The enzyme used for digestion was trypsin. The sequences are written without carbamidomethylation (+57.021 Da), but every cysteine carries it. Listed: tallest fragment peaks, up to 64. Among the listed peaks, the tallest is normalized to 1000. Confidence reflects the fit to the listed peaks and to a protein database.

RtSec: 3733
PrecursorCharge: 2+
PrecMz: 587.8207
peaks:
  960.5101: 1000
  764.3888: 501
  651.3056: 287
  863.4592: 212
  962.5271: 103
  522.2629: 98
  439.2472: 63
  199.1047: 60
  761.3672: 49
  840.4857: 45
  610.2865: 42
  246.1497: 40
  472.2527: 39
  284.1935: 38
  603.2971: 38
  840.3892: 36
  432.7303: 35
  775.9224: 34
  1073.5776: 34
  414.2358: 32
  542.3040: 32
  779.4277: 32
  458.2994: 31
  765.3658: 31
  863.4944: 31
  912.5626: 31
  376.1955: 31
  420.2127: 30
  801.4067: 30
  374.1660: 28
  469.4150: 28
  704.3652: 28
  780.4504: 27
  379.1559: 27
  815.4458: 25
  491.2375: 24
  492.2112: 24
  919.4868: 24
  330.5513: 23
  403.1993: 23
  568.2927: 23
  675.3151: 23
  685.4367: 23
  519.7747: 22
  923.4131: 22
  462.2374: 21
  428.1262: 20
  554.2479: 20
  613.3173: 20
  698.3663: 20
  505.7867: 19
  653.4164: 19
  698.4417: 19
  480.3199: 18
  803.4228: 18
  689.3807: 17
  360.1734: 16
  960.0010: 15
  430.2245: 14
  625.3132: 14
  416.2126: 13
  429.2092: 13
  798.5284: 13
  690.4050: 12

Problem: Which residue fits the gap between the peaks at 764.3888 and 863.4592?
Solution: A residue mass of 99.0684, that of valine (V), matches the observed gap of 99.0704.

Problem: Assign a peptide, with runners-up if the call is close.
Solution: TIPVLEEFAR 99%

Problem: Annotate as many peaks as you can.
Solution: 284.19 a3, 376.20 y3-NH3, 522.26 y4, 568.29 int PVLEE, 651.31 y5, 764.39 y6, 863.46 y7, 960.51 y8

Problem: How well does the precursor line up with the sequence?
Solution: With a calculated m/z of 587.8270, the error comes to -10.7 ppm.

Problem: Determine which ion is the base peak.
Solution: The signal at m/z 960.5101 corresponds to y8, namely the last 8 residues (PVLEEFAR), charge 1+.

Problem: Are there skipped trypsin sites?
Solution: None were missed.